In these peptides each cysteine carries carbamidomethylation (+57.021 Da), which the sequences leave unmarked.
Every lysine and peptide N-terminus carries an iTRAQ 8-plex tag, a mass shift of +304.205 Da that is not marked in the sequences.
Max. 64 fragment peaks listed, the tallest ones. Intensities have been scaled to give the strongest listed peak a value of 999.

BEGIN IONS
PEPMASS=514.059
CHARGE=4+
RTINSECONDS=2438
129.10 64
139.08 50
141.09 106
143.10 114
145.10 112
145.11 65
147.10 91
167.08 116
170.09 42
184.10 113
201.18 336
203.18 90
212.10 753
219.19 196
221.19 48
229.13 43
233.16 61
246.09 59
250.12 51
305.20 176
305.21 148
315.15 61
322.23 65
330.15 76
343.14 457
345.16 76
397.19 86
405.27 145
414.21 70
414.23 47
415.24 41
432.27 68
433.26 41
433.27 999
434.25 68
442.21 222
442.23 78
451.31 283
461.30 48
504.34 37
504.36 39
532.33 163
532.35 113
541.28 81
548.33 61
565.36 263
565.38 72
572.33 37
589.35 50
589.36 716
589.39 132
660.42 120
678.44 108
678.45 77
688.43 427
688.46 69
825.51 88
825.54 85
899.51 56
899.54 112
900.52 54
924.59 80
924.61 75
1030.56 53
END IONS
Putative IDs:
- QVGVPNMVVFLNK, 99%
Share of listed intensity explained: 50%; Backbone bonds with an ion: 11 of 12; Observed mass: 2052.207 Da; Residues whose order the peaks leave open: P5-N6
Fragment matches: 451.31: y1, 565.36: y2, 678.44: y3, 825.51: y4, 924.59: y5, 433.27: b1, 532.33: b2, 589.36: b3, 688.43: b4, 899.54: b6, 1030.56: b7, 548.33: y2-NH3, 572.33: b3-NH3, 405.27: a1, 504.34: a2, 343.14: PNM internal, 345.16: NMV internal, 442.21: VPNM internal, 305.21: cleaved tag

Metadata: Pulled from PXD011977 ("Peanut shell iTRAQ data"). The biological source of the sample is Arachis hypogaea. Recorded for this sample: run type: fraction series; material: shell; extract: high-pH reversed-phase peptide fraction; itraq channels: mixed treatment conditions. Protease used: trypsin. Measurements were performed with TripleTOF 5600 as the instrument.